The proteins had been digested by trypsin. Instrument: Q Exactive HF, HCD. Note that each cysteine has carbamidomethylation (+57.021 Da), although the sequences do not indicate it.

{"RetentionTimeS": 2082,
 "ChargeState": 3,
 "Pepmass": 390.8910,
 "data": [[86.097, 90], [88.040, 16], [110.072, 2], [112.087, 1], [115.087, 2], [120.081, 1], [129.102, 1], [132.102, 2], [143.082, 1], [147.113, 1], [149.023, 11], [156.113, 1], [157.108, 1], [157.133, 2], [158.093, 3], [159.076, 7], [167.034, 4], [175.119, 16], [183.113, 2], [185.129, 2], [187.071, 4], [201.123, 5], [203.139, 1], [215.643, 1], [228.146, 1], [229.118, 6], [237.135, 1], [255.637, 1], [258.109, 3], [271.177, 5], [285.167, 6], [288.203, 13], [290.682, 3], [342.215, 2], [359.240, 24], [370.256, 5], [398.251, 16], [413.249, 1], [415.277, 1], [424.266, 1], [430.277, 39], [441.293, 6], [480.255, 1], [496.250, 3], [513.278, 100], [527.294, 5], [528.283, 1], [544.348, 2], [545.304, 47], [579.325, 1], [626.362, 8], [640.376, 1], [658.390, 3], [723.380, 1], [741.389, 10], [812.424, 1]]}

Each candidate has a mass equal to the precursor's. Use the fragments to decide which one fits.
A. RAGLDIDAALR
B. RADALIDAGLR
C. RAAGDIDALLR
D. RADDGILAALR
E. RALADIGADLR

Candidate A. Matched b and y fragment ions: 14 for A, 5 for B, 3 for C, 8 for D and 5 for E.

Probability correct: 99%
Assignments: 86.097 imm. L/I; 88.040 imm. D; 112.087 imm. R-NH3; 115.087 AA-CO internal; 143.082 AA internal; 157.108 y(1)-H2O+; 157.133 AL-CO internal; 158.093 y(1)-NH3+; 159.076 DA-CO internal; 175.119 y(1)+; 185.129 AL internal; 187.071 DA internal; 201.123 LD-CO internal; 215.643 y(4)++; 228.146 b(2)+; 229.118 LD internal; 258.109 DAA internal; 271.177 y(2)-NH3+; 285.167 b(3)+; 288.203 y(2)+; 342.215 y(3)-NH3+; 359.240 y(3)+; 370.256 a(4)+; 398.251 b(4)+; 413.249 y(4)-NH3+; 430.277 y(4)+; 496.250 b(5)-NH3+; 513.278 b(5)+; 527.294 y(5)-H2O+; 528.283 y(5)-NH3+; 545.304 y(5)+; 626.362 b(6)+; 640.376 y(6)-H2O+; 658.390 y(6)+; 723.380 b(7)-H2O+; 741.389 b(7)+; 812.424 b(8)+